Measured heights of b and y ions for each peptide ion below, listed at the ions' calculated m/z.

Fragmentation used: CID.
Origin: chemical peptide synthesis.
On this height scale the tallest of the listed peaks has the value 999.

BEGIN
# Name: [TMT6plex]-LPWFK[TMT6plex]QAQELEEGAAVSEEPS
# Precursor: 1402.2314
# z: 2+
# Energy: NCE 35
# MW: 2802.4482
Product m/z,Height,label
626.386,30,b3
773.455,40,b4
846.384,10,y9
850.500,70,b10++
915.022,60,b11++
975.427,20,y10
979.543,180,b12++
1008.054,60,b13++
1043.572,470,b14++
1079.091,709,b15++
1104.469,20,y11
1128.625,559,b16++
1130.713,80,b5
1172.141,70,b17++
1182.581,20,y19++
1217.553,20,y12
1231.108,20,y20++
1236.662,190,b18++
1258.771,40,b6
1301.184,999,b19++
1329.808,70,b7
1346.596,40,y13
1349.710,70,b20++
1457.867,40,b8
1474.654,10,y14
1586.910,60,b9
1699.994,60,b10
1829.036,60,b11
1958.079,50,b12
END

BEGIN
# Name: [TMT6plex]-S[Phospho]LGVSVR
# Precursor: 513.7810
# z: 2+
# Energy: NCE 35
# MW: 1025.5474
Product m/z,Height,label
175.119,460,y1
230.648,250,y4++
274.187,210,y2
361.219,999,y3
397.169,430,b1
460.288,260,y4
517.309,300,y5
567.274,240,b3
630.393,809,y6
666.343,819,b4
753.375,310,b5
852.443,50,b6
END

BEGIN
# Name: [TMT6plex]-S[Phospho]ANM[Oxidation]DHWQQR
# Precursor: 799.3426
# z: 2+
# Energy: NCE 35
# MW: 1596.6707
Product m/z,Height,label
303.178,20,y2
397.169,60,b1
431.236,30,y3
468.206,20,b2
508.722,20,y7++
582.249,50,b3
584.228,20,b7++
601.262,30,y9++
617.315,110,y4
648.258,40,b8++
712.287,100,b9++
729.284,90,b4
754.374,999,y5
844.311,509,b5
869.401,50,y6
981.370,30,b6
1016.437,30,y7
1130.480,40,y8
1167.449,20,b7
1201.517,80,y9
1295.508,10,b8
1423.566,10,b9
END

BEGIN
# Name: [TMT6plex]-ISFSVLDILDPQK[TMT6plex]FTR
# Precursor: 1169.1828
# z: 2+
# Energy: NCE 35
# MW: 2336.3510
Product m/z,Height,label
577.355,20,b3
664.387,30,b4
673.903,10,y9++
763.455,40,b5
876.539,50,b6
991.566,220,b7
998.059,10,y15++
1005.604,999,y6
1104.650,90,b8
1120.631,70,y7
1217.734,60,b9
1233.715,50,y8
1332.761,699,b10
1346.799,140,y9
1461.826,40,y10
1574.910,50,y11
1673.979,20,y12
1761.011,20,y13
1908.079,10,y14
1995.111,20,y15
END

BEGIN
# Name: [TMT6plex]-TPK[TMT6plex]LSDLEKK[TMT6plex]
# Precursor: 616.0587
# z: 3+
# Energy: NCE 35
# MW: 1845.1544
Product m/z,Height,label
188.642,20,y1++
252.689,10,y2++
331.218,60,b1
373.752,30,y4++
376.276,909,y1
393.268,30,b3++
428.271,30,b2
431.266,30,y5++
449.810,20,b4++
474.782,50,y6++
504.371,809,y2
531.324,120,y7++
550.839,849,b6++
607.381,989,b7++
633.413,40,y3
671.903,999,b8++
709.953,10,y8++
735.950,789,b9++
746.497,539,y4
758.479,70,y9++
785.529,20,b3
861.524,50,y5
948.556,80,y6
1061.640,10,y7
1100.672,50,b6
1342.798,50,b8
1470.893,30,b9
END

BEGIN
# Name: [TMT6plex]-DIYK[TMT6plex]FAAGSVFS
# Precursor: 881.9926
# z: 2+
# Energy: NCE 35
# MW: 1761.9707
Product m/z,Height,label
345.197,80,b1
458.281,40,b2
598.858,280,b6++
621.345,40,b3
634.376,310,b7++
638.314,10,y7
653.356,20,y10++
662.887,300,b8++
706.403,999,b9++
755.937,839,b10++
785.383,50,y8
829.471,859,b11++
978.602,60,b4
1125.671,50,b5
1142.641,40,y9
1196.708,70,b6
1267.745,40,b7
1305.704,40,y10
1324.767,20,b8
1411.799,20,b9
1418.788,50,y11
END

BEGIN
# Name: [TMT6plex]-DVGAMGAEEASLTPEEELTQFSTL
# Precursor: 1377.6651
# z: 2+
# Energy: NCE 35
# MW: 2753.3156
Product m/z,Height,label
444.266,30,b2
467.250,10,y4
501.287,20,b3
572.324,40,b4
696.356,20,y6
703.365,40,b5
760.386,20,b6
809.440,30,y7
831.423,70,b7
938.483,20,y8
960.466,110,b8
1067.526,20,y9
1089.508,130,b9
1160.546,390,b10
1196.568,30,y10
1247.578,180,b11
1293.621,889,y11
1360.662,799,b12
1394.669,999,y12
1461.709,939,b13
1507.753,80,y13
1558.762,10,b14
1594.785,170,y14
1665.822,50,y15
1687.805,10,b15
1794.864,30,y16
1816.847,30,b16
1923.907,20,y17
1945.890,10,b17
END

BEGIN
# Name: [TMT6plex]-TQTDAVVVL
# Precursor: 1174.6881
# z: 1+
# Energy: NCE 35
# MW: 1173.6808
Product m/z,Height,label
459.276,30,b2
560.324,30,b3
675.351,460,b4
746.388,340,b5
844.477,30,y8
845.457,749,b6
944.525,999,b7
1043.593,959,b8
END

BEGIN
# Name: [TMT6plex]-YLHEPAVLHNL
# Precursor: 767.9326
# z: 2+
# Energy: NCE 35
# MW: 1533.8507
Product m/z,Height,label
246.145,10,y2
383.204,160,y3
393.234,60,b1
435.240,20,b5++
470.758,90,b6++
496.288,90,y4
506.318,160,b2
520.292,160,b7++
576.834,120,b8++
595.356,40,y5
643.377,140,b3
645.364,490,b9++
666.393,10,y6
702.385,999,b10++
772.419,260,b4
869.472,10,b5
892.489,20,y8
940.509,90,b6
1029.548,40,y9
1039.577,310,b7
1142.632,20,y10
1152.661,430,b8
1289.720,10,b9
END

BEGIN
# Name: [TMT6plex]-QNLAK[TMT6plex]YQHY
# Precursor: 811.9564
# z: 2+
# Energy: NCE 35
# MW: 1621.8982
Product m/z,Height,label
319.140,80,y2
358.229,60,b1
447.199,10,y3
472.272,80,b2
507.329,80,b5++
576.324,10,y7++
585.356,100,b3
588.861,100,b6++
610.262,40,y4
633.346,20,y8++
652.890,599,b7++
656.393,100,b4
721.419,999,b8++
967.520,110,y5
1013.651,120,b5
1038.557,130,y6
1151.641,60,y7
1176.714,90,b6
1265.684,110,y8
1304.773,180,b7
END

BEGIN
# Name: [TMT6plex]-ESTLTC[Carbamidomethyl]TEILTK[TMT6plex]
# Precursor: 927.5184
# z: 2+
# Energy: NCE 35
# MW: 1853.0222
Product m/z,Height,label
359.213,260,b1
376.276,539,y1
446.245,200,b2
477.323,739,y2
547.292,509,b3
590.407,869,y3
660.377,709,b4
703.492,609,y4
704.900,140,y10++
748.416,30,y11++
761.424,519,b5
832.534,270,y5
921.455,10,b6
933.582,140,y6
1022.503,190,b7
1093.612,679,y7
1151.545,859,b8
1194.660,999,y8
1264.629,909,b9
1307.744,380,y9
1377.713,579,b10
1408.792,190,y10
1478.761,290,b11
1495.824,539,y11
END

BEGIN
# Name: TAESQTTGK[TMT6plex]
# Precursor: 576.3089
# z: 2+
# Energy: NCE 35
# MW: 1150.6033
Product m/z,Height,label
173.092,40,b2
302.135,80,b3
376.276,230,y1
382.229,20,y5++
389.167,60,b4
425.745,40,y6++
433.297,999,y2
490.267,190,y7++
517.225,230,b5
525.785,20,y8++
534.345,799,y3
618.273,240,b6
635.393,559,y4
719.321,220,b7
763.451,120,y5
776.342,70,b8
850.483,220,y6
979.526,20,y7
END

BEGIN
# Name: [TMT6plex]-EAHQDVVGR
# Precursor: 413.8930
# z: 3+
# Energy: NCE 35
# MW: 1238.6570
Product m/z,Height,label
166.108,10,y3++
175.119,160,y1
232.140,310,y2
273.156,30,y5++
284.158,490,b3++
331.209,460,y3
337.185,200,y6++
348.187,859,b4++
359.213,390,b1
405.701,839,b5++
430.277,889,y4
441.233,500,y8++
455.235,280,b6++
504.769,70,b7++
533.280,130,b8++
545.304,939,y5
567.309,999,b3
673.363,390,y6
END

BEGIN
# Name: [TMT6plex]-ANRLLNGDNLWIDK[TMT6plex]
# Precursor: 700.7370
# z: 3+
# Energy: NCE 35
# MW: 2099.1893
Product m/z,Height,label
376.276,348,y1
456.285,261,b6++
484.796,43,b7++
491.303,217,y2
542.309,999,b8++
599.331,304,b9++
604.387,391,y3
655.873,348,b10++
684.435,87,b4
748.912,391,b11++
790.466,261,y4
797.519,43,b5
805.454,174,b12++
862.968,304,b13++
903.550,43,y5
1017.593,261,y6
1310.738,43,b10
END